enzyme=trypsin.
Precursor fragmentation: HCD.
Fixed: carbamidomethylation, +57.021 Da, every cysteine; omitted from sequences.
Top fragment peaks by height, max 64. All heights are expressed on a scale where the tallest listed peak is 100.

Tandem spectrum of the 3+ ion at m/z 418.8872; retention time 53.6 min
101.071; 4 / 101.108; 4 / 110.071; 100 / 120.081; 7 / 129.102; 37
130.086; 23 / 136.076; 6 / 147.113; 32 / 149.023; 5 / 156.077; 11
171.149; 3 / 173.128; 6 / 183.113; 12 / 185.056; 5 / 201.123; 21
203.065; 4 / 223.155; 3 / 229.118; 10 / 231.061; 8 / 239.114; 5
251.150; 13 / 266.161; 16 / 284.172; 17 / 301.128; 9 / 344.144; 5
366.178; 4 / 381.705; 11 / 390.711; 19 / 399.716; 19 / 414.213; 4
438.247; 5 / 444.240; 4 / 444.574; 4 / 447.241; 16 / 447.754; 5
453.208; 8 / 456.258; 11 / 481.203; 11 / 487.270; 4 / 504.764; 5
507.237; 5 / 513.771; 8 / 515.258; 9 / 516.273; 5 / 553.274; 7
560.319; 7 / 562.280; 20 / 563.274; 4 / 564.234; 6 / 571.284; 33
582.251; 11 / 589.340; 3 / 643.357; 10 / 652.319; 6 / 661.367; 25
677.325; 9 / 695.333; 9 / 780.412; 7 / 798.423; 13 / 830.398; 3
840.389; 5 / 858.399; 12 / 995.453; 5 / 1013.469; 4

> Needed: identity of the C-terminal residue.
Lysine, written K.

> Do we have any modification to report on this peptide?
Modifications to report: none.

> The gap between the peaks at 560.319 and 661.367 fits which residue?
Gap: 101.048 | Match: threonine (T) | Residue mass: 101.048

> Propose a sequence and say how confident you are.
LDDLHTLYHK
How sure: confident, 99%

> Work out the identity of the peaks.
110.071 = imm(H), 129.102 = y1-H2O, 571.284 = y9(2+), 147.113 = y1, 661.367 = y5, 130.086 = y1-NH3, 201.123 = a2, 562.280 = y9-H2O(2+), 390.711 = y6-H2O(2+), 399.716 = y6(2+), 284.172 = y2, 266.161 = y2-H2O, 798.423 = y6, 251.150 = internal-LH, 481.203 = internal-DDLH, 456.258 = y7(2+), 643.357 = y5-H2O, 229.118 = b2, 695.333 = b6, 677.325 = b6-H2O, 515.258 = internal-HTLY, 301.128 = internal-YH, 231.061 = internal-DD, 513.771 = y8(2+), 560.319 = y4, 780.412 = y6-H2O, 136.076 = imm(Y), 504.764 = y8-H2O(2+), 344.144 = b3, 239.114 = internal-HT, 203.065 = internal-DD-CO, 366.178 = internal-DLH, 101.108 = imm(K), 414.213 = internal-LYH, 223.155 = internal-LH-CO